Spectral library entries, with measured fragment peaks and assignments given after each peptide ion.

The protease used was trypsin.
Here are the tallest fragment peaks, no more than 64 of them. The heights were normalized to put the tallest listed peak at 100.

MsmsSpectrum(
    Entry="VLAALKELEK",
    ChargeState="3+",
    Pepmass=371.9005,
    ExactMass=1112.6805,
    mzs=[84.044,84.081,86.097,91.058,102.055,115.087,120.081,129.054,129.102,130.086,136.075,143.081,147.112,157.133,158.117,172.107,175.118,183.111,185.129,185.165,187.143,199.179,201.122,211.145,213.159,240.132,242.186,256.166,258.144,268.977,285.009,294.180,299.059,303.019,323.690,339.037,343.207,355.069,357.066,380.233,389.241,414.244,415.752,428.284,450.772,451.270,472.323,500.269,507.813,513.299,518.281,530.330,589.311,611.307,613.345,626.382,628.339,646.375,684.385,702.391,755.424,759.460,830.497,901.531],
    intensities=[3,19,89,23,4,10,14,4,40,15,5,8,26,18,10,4,7,2,14,46,4,2,2,4,12,4,3,7,2,5,79,4,3,3,2,2,7,100,2,11,6,4,23,2,3,36,2,6,18,4,12,3,6,4,3,4,3,17,2,4,3,13,11,4],
    assignment=["imm(E-H2O)","imm(K-NH3)","imm(L/I)","","imm(E)","internal-AA-CO","","","y1-H2O","y1-NH3","","internal-AA","y1","internal-LA-CO","","","","","internal-LA","a2","","","","","b2","","internal-LK","internal-LAA","y2-H2O","","","","","","y5++","","","","","y6++","y3","","y7++","","","y8++","","y4-H2O","y9++","","y4","","","","","","","y5","","","","y6","y7","y8"]
)
Certainty: confident, 99%

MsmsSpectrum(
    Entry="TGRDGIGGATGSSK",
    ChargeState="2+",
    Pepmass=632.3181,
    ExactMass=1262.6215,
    mzs=[96.657,101.071,107.726,110.072,121.609,129.092,129.102,130.086,147.112,155.205,162.468,167.323,175.118,189.087,199.180,216.135,234.145,243.132,258.146,275.206,315.202,321.173,329.888,355.230,357.223,378.198,430.209,479.248,568.273,568.787,581.795,600.311,601.301,610.302,613.413,614.308,623.314,664.322,785.393,834.424,886.424,943.456,951.418,1002.486,1030.492,1117.531,1118.516],
    intensities=[5,7,6,9,8,6,100,19,50,4,5,4,7,9,6,8,43,5,5,6,11,7,6,5,5,22,9,8,8,8,7,9,10,30,8,20,90,22,8,21,9,8,11,7,11,19,8],
    assignment=["","","","","","","y1-H2O","y1-NH3","y1","","","","","","","y2-H2O","y2","","","","","y3","","","","y4","b4","y5","","","y13++","b6","","","","","precursor-H2O++","y8","b9","y10","b10","b11","","","b12","b13",""]
)
Certainty: confident, 99%

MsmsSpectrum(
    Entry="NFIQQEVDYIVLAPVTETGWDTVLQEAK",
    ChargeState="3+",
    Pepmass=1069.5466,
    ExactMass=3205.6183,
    mzs=[227.174,234.123,256.225,262.117,272.168,280.163,298.177,302.296,347.191,375.200,427.219,569.264,588.331,620.792,625.803,658.311,675.339,741.378,742.390,760.359,772.377,788.449,837.423,859.433,870.422,881.395,903.471,974.450,975.472,983.508,989.491,1012.467,1027.495,1034.535,1039.470,1054.157,1059.511,1064.523,1082.571,1089.541,1090.564,1097.558,1119.506,1120.504,1125.554,1137.514,1146.575,1195.641,1240.572,1247.621,1248.598,1250.601,1251.589,1324.695,1332.647,1349.659,1350.640,1362.682,1376.646,1456.696,1477.723,1498.668,1673.834,1745.856],
    intensities=[7,10,9,23,7,9,9,14,7,9,9,10,19,7,27,9,11,7,7,7,7,8,42,9,24,9,30,29,7,24,8,8,7,7,7,8,9,10,29,25,8,7,7,11,10,58,45,7,27,34,20,42,10,26,7,19,21,7,20,8,39,9,100,18],
    assignment=["","a2","","b2","","internal-PVT-H2O","internal-PVT","","y3","b3","internal-PVTE","","y5","","","","","","","b6","","y7","y15++","b7","","","y8","b8","","","","","","","","","","","","y9","","","b9-H2O","b9-NH3","","b9","y10","","","y11","","b10","","","b11-NH3","b11","","","y12","","y13","","y15",""]
)
Certainty: confident, 99%